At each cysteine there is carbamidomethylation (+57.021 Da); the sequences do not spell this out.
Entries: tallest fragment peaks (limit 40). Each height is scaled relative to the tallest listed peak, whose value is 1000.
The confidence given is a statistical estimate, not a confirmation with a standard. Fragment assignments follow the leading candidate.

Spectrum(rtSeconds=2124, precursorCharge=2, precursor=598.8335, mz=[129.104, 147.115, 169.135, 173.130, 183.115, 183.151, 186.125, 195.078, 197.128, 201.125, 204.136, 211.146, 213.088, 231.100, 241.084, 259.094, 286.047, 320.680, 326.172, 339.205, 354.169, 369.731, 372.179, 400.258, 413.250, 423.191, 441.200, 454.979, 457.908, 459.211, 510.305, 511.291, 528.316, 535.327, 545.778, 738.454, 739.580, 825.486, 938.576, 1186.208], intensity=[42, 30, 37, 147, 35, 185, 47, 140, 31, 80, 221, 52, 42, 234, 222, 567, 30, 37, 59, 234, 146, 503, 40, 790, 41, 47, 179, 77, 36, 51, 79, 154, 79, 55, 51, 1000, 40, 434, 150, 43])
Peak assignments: y1 = 147.115; y2 = 204.136; y4 = 400.258; y5 = 528.316; y7 = 738.454; y7(2+) = 369.731; y8 = 825.486; y8(2+) = 413.250; y9 = 938.576; b2 = 259.094; b3 = 372.179; b4 = 459.211; y1-18 = 129.104; y2-18 = 186.125; y5-17 = 511.291; b2-18 = 241.084; b3-18 = 354.169; b4-18 = 441.200; a2 = 231.100; int(PV-28) = 169.135; int(LS-28) = 173.130; int(LS-18) = 183.115; int(PI-28) = 183.151; int(PV) = 197.128; int(LS) = 201.125; int(PI) = 211.146; int(PIQ) = 339.205; int(PIQPV) = 535.327
Peptide call: EELSPIQPVGK
Assignment confidence: 0.99
PTMs: none; Molecular formula: C53H89N13O18; Explained intensity: 89%; Observed mass: 1195.652 Da

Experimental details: Species: Homo sapiens. The peptides result from digestion with trypsin. Fragmentation was done with HCD.